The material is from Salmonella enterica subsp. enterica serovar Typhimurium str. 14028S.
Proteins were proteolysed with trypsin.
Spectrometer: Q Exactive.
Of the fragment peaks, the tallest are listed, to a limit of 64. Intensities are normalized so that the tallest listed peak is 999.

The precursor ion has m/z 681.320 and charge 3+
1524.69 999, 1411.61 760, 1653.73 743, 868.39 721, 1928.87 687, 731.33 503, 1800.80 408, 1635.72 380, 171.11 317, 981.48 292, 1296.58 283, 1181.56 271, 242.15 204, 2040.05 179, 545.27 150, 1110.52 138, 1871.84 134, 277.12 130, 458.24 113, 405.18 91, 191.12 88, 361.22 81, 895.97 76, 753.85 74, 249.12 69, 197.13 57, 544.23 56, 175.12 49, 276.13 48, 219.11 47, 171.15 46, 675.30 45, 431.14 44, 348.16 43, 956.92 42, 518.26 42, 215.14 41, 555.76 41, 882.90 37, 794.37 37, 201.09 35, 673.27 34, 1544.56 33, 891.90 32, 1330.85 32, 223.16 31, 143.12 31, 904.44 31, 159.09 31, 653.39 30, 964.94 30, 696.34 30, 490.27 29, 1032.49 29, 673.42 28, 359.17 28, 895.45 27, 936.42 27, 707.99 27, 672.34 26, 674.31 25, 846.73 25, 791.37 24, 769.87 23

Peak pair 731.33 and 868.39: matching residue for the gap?
The match is histidine (H): gap 137.06, residue mass 137.06.

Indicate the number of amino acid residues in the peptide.
It contains 19 residues.

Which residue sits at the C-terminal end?
Arginine, i.e. R.

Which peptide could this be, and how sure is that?
IGAFEIDDAELHGESPGER (prob. 99%)

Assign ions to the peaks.
- 1524.69: y14
- 1411.61: y13
- 1653.73: y15
- 868.39: y8
- 1928.87: y18
- 731.33: y7
- 1800.80: y16
- 1635.72: y15-H2O
- 171.11: b2
- 981.48: y9
- 1296.58: y12
- 1181.56: y11
- 242.15: b3
- 545.27: y5
- 1110.52: y10
- 1871.84: y17
- 277.12: internal FE
- 458.24: y4
- 405.18: internal GAFE
- 191.12: internal AF-CO
- 753.85: y14-H2O²⁺
- 249.12: internal FE-CO
- 175.12: y1
- 276.13: internal GAF
- 219.11: internal AF
- 431.14: internal DDAE
- 348.16: internal AFE
- 518.26: b5
- 555.76: y10²⁺
- 201.09: internal AE
- 891.90: y16-H2O²⁺
- 143.12: a2
- 964.94: y18²⁺
- 490.27: a5
- 936.42: y17²⁺
- 674.31: y6

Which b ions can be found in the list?
b2, b3 and b5.

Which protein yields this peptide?
Cytoplasmic protein (STM14_2239, A0A0F6B2G3, Salmonella typhimurium), residues 8 to 26; number of other genes with the same peptide: 7.

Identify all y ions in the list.
y1, y4, y5, y6, y7, y8, y9, y10, y11, y12, y13, y14, y15, y16, y17 and y18.